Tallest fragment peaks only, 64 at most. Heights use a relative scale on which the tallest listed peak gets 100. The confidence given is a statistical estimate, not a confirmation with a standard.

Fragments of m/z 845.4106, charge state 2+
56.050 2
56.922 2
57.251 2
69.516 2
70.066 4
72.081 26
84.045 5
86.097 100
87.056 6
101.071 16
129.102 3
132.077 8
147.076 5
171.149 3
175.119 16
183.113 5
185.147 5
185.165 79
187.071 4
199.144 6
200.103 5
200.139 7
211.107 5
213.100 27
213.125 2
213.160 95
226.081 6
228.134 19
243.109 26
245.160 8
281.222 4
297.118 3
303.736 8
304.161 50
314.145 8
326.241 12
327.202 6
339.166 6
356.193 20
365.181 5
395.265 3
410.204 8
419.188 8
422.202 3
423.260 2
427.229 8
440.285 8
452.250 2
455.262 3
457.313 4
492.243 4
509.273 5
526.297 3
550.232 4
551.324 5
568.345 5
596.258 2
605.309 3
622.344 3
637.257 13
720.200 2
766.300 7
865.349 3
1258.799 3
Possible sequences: {"LVLNQAGEVESMDER": "near certain"}
Formula: C69H116N20O27S
Calculated mass: 1688.8039 Da
Error: +1.6 ppm
Intensity explained: 77%
Backbone bonds with an ion: 10 of 14
From protein: Zinc metalloprotease (R53137_KAKDMLNK_00558, A0ABN9YP90)
Position in protein: 86-100
Measured neutral mass: 1688.807 Da
Identified fragments:
72.081: imm(V)
84.045: imm(E-H2O)
86.097: imm(L/I)
87.056: imm(N)
101.071: imm(Q)
175.119: y1
185.165: a2
187.071: internal GE
200.103: internal QA
200.139: internal LN-CO
213.160: b2
228.134: internal LN
243.109: internal NQ
304.161: y2
314.145: internal NQA
326.241: b3
327.202: internal VLN
356.193: internal LNQ
419.188: y3
423.260: b4-NH3
427.229: internal LNQA
440.285: b4
455.262: internal VLNQ
550.232: y4
551.324: b5-NH3
568.345: b5
637.257: y5
766.300: y6

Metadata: The material is from Fructobacillus tropaeoli. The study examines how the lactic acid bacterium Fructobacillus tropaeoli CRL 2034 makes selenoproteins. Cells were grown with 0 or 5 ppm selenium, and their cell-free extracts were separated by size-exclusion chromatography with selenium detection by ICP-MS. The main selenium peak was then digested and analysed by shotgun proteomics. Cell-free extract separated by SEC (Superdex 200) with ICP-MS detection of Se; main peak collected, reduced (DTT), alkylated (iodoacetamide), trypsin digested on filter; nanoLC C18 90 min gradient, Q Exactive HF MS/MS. Experimental condition: strain: CRL 2034; material: cell-free extract; medium: MRSf; time: 24 h growth; extract: size-exclusion chromatography selenium peak fraction, trypsin digest. Peptides were generated by digestion with trypsin. Note that the data were acquired on Q Exactive HF with HCD fragmentation.